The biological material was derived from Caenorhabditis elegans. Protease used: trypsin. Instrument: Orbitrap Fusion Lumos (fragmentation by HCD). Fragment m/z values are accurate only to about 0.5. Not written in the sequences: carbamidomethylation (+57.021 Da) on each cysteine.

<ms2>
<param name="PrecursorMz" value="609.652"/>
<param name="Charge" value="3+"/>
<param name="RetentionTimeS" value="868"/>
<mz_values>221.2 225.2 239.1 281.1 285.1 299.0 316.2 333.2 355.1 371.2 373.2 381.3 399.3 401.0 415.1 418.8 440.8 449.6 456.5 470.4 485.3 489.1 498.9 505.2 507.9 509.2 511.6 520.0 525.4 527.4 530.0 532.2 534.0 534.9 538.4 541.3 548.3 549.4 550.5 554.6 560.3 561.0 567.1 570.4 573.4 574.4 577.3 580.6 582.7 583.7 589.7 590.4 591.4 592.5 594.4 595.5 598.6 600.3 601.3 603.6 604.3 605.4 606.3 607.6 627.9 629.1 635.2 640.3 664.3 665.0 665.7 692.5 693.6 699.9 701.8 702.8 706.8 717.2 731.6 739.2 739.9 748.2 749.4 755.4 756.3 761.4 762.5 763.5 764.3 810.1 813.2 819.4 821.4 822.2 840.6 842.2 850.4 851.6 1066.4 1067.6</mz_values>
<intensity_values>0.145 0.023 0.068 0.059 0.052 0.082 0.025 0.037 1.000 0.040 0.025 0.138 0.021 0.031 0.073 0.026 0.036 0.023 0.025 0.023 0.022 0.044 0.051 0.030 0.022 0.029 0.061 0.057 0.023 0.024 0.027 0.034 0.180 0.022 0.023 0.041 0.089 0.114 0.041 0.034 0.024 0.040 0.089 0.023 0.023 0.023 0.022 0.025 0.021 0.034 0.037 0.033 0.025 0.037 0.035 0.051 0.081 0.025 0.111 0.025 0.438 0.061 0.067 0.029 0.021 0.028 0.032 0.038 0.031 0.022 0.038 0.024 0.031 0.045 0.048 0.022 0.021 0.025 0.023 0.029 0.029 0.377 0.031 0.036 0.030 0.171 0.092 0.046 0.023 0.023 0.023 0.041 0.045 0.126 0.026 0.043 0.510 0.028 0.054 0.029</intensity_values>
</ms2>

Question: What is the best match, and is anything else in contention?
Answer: KGFPNRTQHPDFVQR
Match probability: 0.99

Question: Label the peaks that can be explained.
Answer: 381.3 = y6^2+, 534.0 = b9^2+, 548.3 = y13^3+, 549.4 = y4, 550.5 = y4 isotope, 567.1 = y14^3+, 664.3 = y5, 748.2 = y12^2+, 761.4 = y6, 762.5 = y6 isotope, 850.4 = y14^2+

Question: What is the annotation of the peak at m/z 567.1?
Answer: The signal at m/z 567.1 corresponds to y14^3+, namely the last 14 residues (GFPNRTQHPDFVQR), charge 3+.

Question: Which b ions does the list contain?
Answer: b9.